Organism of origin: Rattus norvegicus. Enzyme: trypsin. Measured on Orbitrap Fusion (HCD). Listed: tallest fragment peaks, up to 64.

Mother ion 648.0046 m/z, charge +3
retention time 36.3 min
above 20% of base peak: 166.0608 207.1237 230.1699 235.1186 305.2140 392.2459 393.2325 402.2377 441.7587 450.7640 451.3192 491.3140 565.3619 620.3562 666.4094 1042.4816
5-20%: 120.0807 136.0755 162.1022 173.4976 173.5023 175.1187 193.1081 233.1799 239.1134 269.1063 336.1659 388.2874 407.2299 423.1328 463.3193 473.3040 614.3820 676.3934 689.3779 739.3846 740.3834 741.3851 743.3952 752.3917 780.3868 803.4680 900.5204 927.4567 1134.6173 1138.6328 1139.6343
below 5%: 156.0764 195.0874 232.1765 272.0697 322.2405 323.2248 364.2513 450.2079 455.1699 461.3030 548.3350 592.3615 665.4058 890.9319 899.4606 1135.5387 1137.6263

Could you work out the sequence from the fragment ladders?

With m/z 648.0046 and charge 3+, the precursor has a neutral mass of 1940.992 Da.

From the C-terminus, the y series, with water plus one proton (19.018) as its origin:
y1 451.3192: +432.3014 = K(+304.21)
y2 565.3619: +114.0427 = N
y3 666.4094: +101.0475 = T
y4 803.4680: +137.0586 = H
y5 900.5204: +97.0524 = P
Subtracting the last y ion from MH+: 1041.48 = a gap of unknown composition

b series | from N-terminus | start H+ (1.007):
b1 392.2459: +391.2386 = S with the terminal +304.21
b2 491.3140: +99.0681 = V
b3 620.3562: +129.0422 = E
b4 780.3868: +160.0306 = C(+57.02)
b5 927.4567: +147.0699 = F
b6 1042.4816: +115.0249 = D

It matches [TMTpro]-SVEC[Carbamidomethyl]FDPHTNK[TMTpro], which is 1940.991 Da by calculation.

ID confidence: 99%
Peak assignments: 235.12: int. PH, 666.41: y3+, 1042.48: b6+, 451.32: y1+, 393.23: y4-H2O++, 402.24: y4++, 565.36: y2+, 620.36: b3+, 207.12: int. PH-CO, 450.76: y5++, 305.21: tag ion, 441.76: y5-H2O++, 491.31: b2+, 392.25: b1+, 780.39: b4+, 900.52: y5+, 120.08: immonium F, 803.47: y4+, 239.11: int. HT, 423.13: int. C[Carbamidomethyl]FD, 463.32: a2+, 336.17: int. PHT, 752.39: a4+, 927.46: b5+, 473.30: b2-H2O+, 592.36: a3+, 364.25: a1+, 899.46: a5+, 450.21: int. PHTN, 548.34: y2-NH3+